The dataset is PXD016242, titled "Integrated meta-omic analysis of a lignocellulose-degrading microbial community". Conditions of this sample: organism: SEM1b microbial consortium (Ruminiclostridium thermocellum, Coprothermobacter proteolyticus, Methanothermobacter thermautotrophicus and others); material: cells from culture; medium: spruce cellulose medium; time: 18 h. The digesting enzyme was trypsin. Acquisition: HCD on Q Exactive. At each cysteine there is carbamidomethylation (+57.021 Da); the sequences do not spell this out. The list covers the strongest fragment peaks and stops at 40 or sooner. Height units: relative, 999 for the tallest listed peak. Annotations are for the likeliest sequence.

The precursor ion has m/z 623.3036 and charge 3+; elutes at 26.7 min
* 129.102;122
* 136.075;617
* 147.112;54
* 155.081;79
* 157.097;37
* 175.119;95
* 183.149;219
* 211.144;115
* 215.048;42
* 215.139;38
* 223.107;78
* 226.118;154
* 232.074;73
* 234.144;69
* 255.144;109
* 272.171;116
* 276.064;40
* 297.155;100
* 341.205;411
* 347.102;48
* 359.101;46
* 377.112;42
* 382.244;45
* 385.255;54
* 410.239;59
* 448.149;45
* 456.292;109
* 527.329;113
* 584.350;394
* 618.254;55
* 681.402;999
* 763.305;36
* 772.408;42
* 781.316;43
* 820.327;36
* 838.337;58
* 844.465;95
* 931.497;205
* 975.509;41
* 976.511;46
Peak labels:
y(1)	175.119
y(2)	272.171
y(3)	385.255
y(4)	456.292
y(5)	527.329
y(6)	584.350
y(7)	681.402
y(7)²⁺	341.205
y(8)	844.465
y(9)	931.497
b(2)	232.074
b(3)	347.102
b(4)	448.149
b(6)	618.254
b(7)	781.316
b(8)	838.337
y(2)-NH3	255.144
b(7)-H2O	763.305
b(8)-H2O	820.327
GV-CO internal	129.102
PG internal	155.081
GV internal	157.097
LP-CO internal	183.149
LP internal	211.144
TL internal	215.139
PGA internal	226.118
CD internal	276.064
PGAA internal	297.155
CDT-H2O internal	359.101
CDT internal	377.112
PGAAL internal	410.239
immonium Y	136.075
Candidate peptides:
1) ACDTLGYGVSYPGAALPR: near certain
Modified residues: only the fixed ones
Monoisotopic mass: 1866.8934 Da
Precursor mass error: -2.4 ppm
Backbone bonds with an ion: 15 of 17
Neutral mass: 1866.889 Da
Residues the ladder does not order: A1-C2, L5-G6